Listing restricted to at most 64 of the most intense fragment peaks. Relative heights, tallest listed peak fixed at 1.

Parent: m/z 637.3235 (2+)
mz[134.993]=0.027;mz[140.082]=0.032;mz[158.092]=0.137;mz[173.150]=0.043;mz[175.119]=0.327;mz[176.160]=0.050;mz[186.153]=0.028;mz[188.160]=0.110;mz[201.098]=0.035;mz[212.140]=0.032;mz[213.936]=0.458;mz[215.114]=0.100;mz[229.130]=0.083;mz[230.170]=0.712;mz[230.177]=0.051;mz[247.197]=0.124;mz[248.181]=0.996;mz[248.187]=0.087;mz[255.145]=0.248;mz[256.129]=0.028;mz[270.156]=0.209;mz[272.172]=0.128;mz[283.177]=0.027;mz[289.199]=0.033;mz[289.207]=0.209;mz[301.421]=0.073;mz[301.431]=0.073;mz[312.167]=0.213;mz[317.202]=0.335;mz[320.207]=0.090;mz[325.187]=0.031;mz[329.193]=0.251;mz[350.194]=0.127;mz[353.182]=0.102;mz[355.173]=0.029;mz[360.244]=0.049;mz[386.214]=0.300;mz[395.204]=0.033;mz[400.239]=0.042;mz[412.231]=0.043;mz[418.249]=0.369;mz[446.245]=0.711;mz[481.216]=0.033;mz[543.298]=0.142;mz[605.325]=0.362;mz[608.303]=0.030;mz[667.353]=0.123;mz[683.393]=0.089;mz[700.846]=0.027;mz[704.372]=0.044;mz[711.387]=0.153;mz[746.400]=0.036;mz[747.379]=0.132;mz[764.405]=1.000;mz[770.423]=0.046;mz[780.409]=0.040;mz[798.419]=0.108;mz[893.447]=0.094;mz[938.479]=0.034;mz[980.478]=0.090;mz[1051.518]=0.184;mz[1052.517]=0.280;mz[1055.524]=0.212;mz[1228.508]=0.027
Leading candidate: [+229.1629]-SEPPASM[+15.9949]GPR
Posterior probability: 99%
Close rivals: none close
Precursor mass error: -0.8 ppm | Explained intensity: 57% | Bonds covered: 8 of 9 | Source protein: Rho GTPase-activating protein 32 (Arhgap32, Q811P8) | Organism: Mus musculus | Neutral mass: 1272.632 Da
Peaks accounted for: y1-NH3 (158.092), y1 (175.119), whole tag (230.170), y2-NH3 (255.145), internal PAS (256.129), y2 (272.172), a1 (289.207), y3-NH3 (312.167), b1 (317.202), y3 (329.193), internal PPAS (353.182), y4-CH4SO (412.231), a2 (418.249), b2 (446.245), b3 (543.298), prec-CH4SO++ (605.325), y7-CH4SO (667.353), a5 (683.393), b5 (711.387), y8-CH4SO (764.405), a6 (770.423), b6-H2O (780.409), b6 (798.419), y9-CH4SO (893.447), b8-CH4SO (938.479)

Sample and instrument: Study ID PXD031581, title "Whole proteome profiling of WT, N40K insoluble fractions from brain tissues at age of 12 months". The sample was sourced from Mus musculus. Digested with trypsin. Fragmentation by HCD; spectra measured on Q Exactive HF.